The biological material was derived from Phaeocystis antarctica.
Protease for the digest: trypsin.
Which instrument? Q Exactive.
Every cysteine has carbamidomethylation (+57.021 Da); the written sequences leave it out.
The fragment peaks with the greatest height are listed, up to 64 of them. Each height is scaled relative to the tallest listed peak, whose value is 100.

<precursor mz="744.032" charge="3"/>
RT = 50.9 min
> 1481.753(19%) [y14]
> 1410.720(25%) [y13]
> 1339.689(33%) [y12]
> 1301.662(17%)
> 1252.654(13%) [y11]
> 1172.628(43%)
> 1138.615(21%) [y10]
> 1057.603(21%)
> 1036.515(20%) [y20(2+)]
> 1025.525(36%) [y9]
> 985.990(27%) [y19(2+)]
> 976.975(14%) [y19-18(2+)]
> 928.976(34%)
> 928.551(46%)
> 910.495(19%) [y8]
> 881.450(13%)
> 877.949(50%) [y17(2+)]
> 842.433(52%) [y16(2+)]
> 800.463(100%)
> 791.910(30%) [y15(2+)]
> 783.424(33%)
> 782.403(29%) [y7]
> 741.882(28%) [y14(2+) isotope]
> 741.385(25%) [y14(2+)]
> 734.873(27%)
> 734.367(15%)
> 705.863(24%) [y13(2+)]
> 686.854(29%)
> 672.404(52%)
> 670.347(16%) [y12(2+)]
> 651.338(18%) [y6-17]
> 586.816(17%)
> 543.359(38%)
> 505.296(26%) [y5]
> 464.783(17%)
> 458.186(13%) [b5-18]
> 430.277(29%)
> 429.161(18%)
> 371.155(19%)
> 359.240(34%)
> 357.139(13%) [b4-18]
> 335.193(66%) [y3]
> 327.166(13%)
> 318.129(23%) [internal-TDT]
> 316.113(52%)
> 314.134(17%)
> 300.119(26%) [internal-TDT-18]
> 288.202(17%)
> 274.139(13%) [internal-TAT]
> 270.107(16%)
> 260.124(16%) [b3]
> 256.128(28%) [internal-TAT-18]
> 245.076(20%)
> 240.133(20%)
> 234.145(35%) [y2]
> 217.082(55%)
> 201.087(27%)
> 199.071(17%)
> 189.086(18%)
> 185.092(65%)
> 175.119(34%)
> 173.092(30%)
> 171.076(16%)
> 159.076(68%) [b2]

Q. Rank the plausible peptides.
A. SATDTATTAASNLDKNYGITSK
Probability correct: 0.99

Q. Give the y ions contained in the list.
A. y2, y3, y5, y7, y8, y9, y10, y11, y12, y13, y14, y15, y16, y17, y19 and y20.

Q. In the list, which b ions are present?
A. b2 and b3.